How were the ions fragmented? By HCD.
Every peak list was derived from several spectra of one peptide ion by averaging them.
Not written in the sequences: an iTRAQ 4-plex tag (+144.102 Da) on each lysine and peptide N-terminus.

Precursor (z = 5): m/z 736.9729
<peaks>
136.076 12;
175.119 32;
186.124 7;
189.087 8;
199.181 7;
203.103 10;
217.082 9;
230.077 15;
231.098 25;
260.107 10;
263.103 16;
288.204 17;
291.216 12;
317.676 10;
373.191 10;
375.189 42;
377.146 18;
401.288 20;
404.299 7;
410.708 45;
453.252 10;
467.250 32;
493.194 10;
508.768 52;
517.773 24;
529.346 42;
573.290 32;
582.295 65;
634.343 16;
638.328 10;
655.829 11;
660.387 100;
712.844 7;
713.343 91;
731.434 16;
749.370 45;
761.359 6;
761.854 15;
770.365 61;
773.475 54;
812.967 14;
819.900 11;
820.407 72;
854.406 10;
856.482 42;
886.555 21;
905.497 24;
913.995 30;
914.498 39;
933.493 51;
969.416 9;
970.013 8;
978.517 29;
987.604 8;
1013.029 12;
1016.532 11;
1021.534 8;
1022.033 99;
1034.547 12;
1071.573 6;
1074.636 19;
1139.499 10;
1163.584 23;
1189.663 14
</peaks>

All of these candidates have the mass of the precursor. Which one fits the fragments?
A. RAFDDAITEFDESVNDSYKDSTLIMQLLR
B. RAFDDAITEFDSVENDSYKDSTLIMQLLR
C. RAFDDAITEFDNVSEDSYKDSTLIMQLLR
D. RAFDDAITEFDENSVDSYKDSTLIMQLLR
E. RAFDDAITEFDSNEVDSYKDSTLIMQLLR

Answer: C

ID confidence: 99%
Fragment ions: 175.12 y1, 288.20 y2, 401.29 y3, 529.35 y4, 660.39 y5, 773.48 y6, 886.56 y7, 987.60 y8, 1074.64 y9, 1189.66 y10, 731.43 y11^2+, 812.97 y12^2+, 856.48 y13^2+, 914.00 y14^2+, 978.52 y15^2+, 1022.03 y16^2+, 1071.57 y17^2+, 634.34 b4, 317.68 b4^2+, 749.37 b5, 375.19 b5^2+, 820.41 b6, 410.71 b6^2+, 933.49 b7, 467.25 b7^2+, 1034.55 b8, 517.77 b8^2+, 1163.58 b9, 582.30 b9^2+, 655.83 b10^2+, 713.34 b11^2+, 770.37 b12^2+, 819.90 b13^2+, 1013.03 y16-H2O^2+, 508.77 b8-H2O^2+, 573.29 b9-H2O^2+, 761.36 b12-H2O^2+, 761.85 b12-NH3^2+, 854.41 b14-H2O^2+, 905.50 a7, 189.09 int(ST), 203.10 int(TE-CO), 217.08 int(SE), 230.08 int(DN), 231.10 int(TE), 260.11 int(MQ), 263.10 int(FD), 373.19 int(IMQ), 377.15 int(FDN), 493.19 int(TEFD), 638.33 int(DSYK), 136.08 immonium Y, 914.50 y14^2+ iso1